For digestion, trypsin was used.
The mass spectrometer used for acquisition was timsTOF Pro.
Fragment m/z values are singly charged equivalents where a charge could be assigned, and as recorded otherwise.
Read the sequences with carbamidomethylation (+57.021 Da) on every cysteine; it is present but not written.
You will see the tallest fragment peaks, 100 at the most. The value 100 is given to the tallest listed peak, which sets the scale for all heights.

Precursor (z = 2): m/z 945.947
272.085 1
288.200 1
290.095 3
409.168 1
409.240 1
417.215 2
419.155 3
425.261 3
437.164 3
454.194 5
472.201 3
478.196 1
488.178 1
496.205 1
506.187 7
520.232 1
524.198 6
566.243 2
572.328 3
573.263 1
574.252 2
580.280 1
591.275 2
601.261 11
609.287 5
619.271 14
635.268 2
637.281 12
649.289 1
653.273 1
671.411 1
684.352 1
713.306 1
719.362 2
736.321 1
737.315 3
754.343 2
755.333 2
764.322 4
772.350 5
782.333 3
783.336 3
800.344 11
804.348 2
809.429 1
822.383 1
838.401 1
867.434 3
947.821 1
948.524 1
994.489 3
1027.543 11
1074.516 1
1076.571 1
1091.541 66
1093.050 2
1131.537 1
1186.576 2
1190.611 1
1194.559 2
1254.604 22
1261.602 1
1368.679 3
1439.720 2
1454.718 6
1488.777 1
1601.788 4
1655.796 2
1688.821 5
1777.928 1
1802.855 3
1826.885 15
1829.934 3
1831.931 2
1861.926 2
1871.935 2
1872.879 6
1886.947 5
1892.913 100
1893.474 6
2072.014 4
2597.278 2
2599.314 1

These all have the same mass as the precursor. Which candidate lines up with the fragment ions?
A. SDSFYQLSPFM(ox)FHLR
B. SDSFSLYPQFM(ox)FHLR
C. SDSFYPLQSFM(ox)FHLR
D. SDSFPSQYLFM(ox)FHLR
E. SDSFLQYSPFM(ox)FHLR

B

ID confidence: 99%
Interpreted peaks:
m/z 272.085: b3-H2O
m/z 288.200: y2
m/z 290.095: b3
m/z 409.168: a4
m/z 419.155: b4-H2O
m/z 425.261: y3
m/z 437.164: b4
m/z 496.205: a5
m/z 506.187: b5-H2O
m/z 524.198: b5
m/z 572.328: y4
m/z 609.287: a6
m/z 619.271: b6-H2O
m/z 637.281: b6
m/z 684.352: y10++
m/z 719.362: y5
m/z 772.350: a7
m/z 782.333: b7-H2O
m/z 800.344: b7
m/z 804.348: internal PQFM(ox)FH
m/z 994.489: y7
m/z 1027.543: y8-CH4SO
m/z 1074.516: y8-NH3
m/z 1091.541: y8
m/z 1190.611: y9-CH4SO
m/z 1254.604: y9
m/z 1454.718: y11
m/z 1601.788: y12
m/z 1688.821: y13